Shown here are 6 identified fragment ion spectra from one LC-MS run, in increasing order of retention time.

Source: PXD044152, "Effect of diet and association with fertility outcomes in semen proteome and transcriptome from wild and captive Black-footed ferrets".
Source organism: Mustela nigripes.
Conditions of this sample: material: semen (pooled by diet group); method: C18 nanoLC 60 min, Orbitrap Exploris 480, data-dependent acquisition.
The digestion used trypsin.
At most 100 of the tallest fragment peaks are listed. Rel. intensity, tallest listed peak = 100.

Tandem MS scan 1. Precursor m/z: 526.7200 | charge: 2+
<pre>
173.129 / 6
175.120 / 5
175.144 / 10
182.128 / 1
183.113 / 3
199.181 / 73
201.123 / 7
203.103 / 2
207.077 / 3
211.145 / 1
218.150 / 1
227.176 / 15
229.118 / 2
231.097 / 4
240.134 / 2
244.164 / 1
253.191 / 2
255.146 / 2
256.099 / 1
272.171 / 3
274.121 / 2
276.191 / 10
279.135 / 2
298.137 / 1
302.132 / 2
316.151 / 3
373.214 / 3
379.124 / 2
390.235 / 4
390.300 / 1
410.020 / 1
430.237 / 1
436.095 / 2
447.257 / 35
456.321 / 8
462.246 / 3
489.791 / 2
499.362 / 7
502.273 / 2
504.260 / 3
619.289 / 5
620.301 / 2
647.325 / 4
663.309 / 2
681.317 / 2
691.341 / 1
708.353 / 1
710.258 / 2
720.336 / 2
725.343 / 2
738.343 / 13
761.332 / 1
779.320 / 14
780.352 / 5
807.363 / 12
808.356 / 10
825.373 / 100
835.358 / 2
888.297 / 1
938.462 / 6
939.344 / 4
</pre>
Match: LC[Carbamidomethyl]C[Carbamidomethyl]DMTPR
ID confidence: 90%
Competing matches: none
Peaks accounted for:
y1: 175.12
y2-NH3: 255.15
y2: 272.17
b2: 274.12
y3: 373.21
y4: 504.26
y5: 619.29
y6: 779.32
y7: 939.34

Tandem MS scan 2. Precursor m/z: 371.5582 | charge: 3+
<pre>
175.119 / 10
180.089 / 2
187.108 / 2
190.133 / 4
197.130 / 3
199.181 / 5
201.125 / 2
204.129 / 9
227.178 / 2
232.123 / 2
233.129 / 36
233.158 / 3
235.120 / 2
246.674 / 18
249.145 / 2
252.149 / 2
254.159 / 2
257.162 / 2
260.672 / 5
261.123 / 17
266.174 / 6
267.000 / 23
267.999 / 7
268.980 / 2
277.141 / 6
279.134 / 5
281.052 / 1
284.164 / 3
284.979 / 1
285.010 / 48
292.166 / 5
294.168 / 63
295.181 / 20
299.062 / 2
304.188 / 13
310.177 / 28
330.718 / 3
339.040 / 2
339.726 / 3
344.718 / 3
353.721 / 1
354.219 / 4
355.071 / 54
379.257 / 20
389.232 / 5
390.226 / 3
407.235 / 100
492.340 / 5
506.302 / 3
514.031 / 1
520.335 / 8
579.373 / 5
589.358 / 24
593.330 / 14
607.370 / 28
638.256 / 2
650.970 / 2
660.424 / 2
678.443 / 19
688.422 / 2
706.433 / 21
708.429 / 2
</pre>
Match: RHLISVPYK
ID confidence: 99%
Competing matches: none
Peaks accounted for:
internal SV: 187.11
internal VP: 197.13
internal LI-CO: 199.18
internal IS: 201.13
b3++: 204.13
internal LI: 227.18
internal PY-CO: 233.13
b4++: 260.67
internal PY: 261.12
a2: 266.17
b2-NH3: 277.14
y2-H2O: 292.17
b2: 294.17
b5-H2O++: 295.18
b5++: 304.19
y2: 310.18
b6-H2O++: 344.72
b6++: 353.72
a3: 379.26
b3-NH3: 390.23
y3: 407.24
a4: 492.34
y4: 506.30
b4: 520.34
a5: 579.37
b5-H2O: 589.36
y5: 593.33
b5: 607.37
a6: 678.44
b6-H2O: 688.42
b6: 706.43

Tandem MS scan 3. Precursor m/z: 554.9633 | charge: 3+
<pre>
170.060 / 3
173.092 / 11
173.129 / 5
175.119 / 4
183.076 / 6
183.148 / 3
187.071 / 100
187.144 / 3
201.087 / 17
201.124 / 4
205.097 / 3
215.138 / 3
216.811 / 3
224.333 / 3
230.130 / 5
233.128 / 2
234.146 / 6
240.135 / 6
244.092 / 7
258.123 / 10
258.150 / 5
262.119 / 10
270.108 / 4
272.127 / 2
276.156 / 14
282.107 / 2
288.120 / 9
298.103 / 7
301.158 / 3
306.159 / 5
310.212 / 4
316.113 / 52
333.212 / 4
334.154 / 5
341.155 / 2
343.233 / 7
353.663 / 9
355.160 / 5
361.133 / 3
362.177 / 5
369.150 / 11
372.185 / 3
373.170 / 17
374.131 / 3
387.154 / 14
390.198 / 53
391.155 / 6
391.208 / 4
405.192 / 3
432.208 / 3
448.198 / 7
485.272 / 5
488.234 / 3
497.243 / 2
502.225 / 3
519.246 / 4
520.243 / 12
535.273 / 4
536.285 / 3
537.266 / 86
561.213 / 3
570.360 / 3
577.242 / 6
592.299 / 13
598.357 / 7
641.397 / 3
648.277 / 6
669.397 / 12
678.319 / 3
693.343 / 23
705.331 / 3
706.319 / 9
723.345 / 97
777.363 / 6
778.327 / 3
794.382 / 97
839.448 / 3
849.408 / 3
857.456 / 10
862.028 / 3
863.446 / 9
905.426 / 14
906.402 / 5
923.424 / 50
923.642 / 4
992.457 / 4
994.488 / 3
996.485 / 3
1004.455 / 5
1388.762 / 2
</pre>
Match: KADIGIAMGITGSDVSK
ID confidence: 90%
Competing matches: none
Peaks accounted for:
y2: 234.15
y3: 333.21
b5: 485.27
y5: 535.27
a6: 570.36
y6: 592.30
b6: 598.36
a7: 641.40
b7: 669.40
y7: 693.34
b9-H2O: 839.45
b9: 857.46
y9: 863.45
y10: 994.49

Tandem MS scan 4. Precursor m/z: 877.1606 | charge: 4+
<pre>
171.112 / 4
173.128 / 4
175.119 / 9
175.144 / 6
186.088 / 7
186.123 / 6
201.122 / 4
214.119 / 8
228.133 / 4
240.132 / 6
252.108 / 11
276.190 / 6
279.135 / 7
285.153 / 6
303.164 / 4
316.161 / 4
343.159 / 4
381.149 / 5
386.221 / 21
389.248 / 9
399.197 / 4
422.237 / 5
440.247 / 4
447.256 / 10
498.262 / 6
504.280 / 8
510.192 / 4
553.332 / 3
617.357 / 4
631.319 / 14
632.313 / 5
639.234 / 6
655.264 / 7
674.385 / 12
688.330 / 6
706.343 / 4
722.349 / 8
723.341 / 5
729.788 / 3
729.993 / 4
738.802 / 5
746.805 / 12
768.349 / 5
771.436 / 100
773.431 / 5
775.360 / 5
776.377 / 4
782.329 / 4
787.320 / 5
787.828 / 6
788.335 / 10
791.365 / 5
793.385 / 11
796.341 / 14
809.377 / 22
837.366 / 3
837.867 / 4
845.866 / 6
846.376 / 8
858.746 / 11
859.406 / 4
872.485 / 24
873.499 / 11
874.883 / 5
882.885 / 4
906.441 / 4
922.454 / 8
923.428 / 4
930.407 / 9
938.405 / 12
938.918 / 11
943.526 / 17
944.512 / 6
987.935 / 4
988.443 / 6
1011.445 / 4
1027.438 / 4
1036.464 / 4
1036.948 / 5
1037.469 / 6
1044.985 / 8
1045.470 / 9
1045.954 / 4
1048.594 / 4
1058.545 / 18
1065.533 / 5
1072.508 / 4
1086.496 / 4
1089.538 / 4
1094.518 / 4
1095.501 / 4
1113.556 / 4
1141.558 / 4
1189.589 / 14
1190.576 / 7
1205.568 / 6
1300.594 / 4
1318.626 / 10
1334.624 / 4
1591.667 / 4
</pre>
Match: NHEEEM[Oxidation]KEFSSQVVGQVNVEMDATPGIDLTR
ID confidence: 99%
Competing matches: none
Peaks accounted for:
internal GI: 171.11
y1: 175.12
internal GQ: 186.09
y3-H2O++: 186.12
internal VN: 214.12
internal QV: 228.13
b2: 252.11
internal VGQ: 285.15
internal NVE: 343.16
b3: 381.15
y7++: 386.22
y3: 389.25
internal GQVN: 399.20
y4: 504.28
b4: 510.19
y5: 617.36
b5: 639.23
y6: 674.39
b19+++: 729.99
b12++: 746.81
y7: 771.44
b13-H2O++: 787.32
b13-NH3++: 787.83
b13-NH3++ 13C: 788.34
b13++: 796.34
b14-NH3++: 837.37
b14-NH3++ 13C: 837.87
b14++: 845.87
y8: 872.49
b16++: 938.41
y9: 943.53
b17++: 987.94
b17++ 13C: 988.44
b18-NH3++: 1036.46
b18++: 1044.99
y10: 1058.55
b19++: 1094.52
y11: 1189.59
y12: 1318.63
b13: 1591.67

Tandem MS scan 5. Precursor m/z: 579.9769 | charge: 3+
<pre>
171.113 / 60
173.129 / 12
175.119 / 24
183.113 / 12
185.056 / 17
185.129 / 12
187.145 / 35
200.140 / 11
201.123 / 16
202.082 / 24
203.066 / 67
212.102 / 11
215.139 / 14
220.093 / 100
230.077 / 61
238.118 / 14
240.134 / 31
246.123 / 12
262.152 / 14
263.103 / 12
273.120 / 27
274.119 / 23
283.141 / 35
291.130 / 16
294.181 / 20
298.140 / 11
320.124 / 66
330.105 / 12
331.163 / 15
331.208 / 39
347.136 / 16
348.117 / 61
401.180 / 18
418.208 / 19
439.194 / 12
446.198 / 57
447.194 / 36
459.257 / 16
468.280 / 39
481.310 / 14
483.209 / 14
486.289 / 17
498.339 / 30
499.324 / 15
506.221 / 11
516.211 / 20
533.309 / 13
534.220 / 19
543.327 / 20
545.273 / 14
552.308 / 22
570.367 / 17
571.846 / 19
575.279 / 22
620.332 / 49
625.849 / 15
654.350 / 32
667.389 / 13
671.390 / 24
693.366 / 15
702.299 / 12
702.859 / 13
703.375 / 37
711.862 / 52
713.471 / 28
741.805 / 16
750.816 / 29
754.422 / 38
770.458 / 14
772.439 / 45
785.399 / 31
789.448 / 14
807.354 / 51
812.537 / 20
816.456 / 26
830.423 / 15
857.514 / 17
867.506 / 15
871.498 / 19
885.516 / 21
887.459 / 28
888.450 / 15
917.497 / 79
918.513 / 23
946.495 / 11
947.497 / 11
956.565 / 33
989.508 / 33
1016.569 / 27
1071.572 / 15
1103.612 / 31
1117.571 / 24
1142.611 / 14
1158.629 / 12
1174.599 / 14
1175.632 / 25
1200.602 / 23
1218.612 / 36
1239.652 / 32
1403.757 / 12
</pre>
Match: GLDGGVPAAIGHWNVFK
ID confidence: 90%
Competing matches: none
Peaks accounted for:
b2: 171.11
y2: 294.18
y11++: 620.33
y5: 693.37
y6: 830.42
y7: 887.46
y9: 1071.57
y10: 1142.61
y11: 1239.65

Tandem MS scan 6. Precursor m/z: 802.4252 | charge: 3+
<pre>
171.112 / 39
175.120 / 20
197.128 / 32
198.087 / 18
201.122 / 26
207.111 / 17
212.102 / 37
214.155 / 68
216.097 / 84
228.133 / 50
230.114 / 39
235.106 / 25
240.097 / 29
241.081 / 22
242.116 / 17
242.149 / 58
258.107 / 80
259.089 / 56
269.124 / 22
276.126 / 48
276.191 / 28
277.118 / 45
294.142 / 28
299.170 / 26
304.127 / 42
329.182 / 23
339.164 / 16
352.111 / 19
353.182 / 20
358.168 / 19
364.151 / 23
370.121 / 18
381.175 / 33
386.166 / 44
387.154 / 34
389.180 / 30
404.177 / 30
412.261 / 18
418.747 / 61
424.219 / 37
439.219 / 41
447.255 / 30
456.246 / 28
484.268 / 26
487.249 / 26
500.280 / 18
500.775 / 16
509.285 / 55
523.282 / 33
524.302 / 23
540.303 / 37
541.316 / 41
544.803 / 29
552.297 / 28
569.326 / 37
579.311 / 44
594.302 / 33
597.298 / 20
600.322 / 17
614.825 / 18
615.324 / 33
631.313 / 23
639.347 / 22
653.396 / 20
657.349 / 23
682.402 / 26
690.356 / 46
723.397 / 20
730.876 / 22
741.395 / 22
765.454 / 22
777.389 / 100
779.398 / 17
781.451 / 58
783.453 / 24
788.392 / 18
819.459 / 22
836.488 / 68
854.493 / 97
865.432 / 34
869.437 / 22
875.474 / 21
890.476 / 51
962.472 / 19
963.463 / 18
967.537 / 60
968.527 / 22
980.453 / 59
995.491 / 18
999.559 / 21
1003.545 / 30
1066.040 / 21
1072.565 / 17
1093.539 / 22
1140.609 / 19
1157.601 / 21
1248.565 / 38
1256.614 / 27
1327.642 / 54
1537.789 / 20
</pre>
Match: QIVDILTAYASAVGIGTTQVQQE
ID confidence: 90%
Competing matches: none
Peaks accounted for:
internal ASA-H2O: 212.10
a2: 214.16
internal AVG: 228.13
internal ASA: 230.11
b2: 242.15
y2-H2O: 258.11
y2-NH3: 259.09
internal TQV: 329.18
y3-H2O: 386.17
y3-NH3: 387.15
y3: 404.18
b4-NH3: 439.22
b4: 456.25
b5-NH3: 552.30
b5: 569.33
y5: 631.31
b6: 682.40
b7-H2O: 765.45
b7: 783.45
b8-H2O: 836.49
b8: 854.49
b9-H2O: 999.56
b11-H2O: 1157.60